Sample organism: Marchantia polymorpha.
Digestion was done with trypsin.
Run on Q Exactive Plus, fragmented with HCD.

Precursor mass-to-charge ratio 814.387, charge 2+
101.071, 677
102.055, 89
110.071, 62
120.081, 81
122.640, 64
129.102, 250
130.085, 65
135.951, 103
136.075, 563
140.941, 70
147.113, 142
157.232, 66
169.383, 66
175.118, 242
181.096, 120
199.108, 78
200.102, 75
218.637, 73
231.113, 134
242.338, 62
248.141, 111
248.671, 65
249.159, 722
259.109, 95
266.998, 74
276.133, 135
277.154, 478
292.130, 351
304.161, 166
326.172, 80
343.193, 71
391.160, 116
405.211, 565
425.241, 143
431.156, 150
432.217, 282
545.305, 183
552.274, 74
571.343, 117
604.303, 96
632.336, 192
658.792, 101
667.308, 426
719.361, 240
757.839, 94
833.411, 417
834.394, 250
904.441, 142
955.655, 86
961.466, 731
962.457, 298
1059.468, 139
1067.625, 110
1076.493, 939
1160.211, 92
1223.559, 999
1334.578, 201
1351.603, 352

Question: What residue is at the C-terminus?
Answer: Arginine [R].

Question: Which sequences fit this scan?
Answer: IYQFN(+0.98)GANSSIQER
Match probability: 0.98

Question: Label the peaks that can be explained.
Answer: y1+ = 175.12, y2+ = 304.16, y3+ = 432.22, y4+ = 545.31, y5+ = 632.34, y6+ = 719.36, y7+ = 833.41, y8+ = 904.44, y9+ = 961.47, y10+ = 1076.49, y11+ = 1223.56, y12+ = 1351.60, y13++ = 757.84, b2+ = 277.15, b3+ = 405.21, b4+ = 552.27, b5+ = 667.31, y10-NH3+ = 1059.47, y12-NH3+ = 1334.58, a2+ = 249.16, int. QF-CO = 248.14, int. QF = 276.13, int. YQ = 292.13, int. QFN(+0.98) = 391.16, imm. Q = 101.07, imm. E = 102.06, imm. F = 120.08, imm. Y = 136.08

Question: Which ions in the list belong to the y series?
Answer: y1, y2, y3, y4, y5, y6, y7, y8, y9, y10, y11, y12 and y13.

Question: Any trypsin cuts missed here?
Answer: The peptide contains none.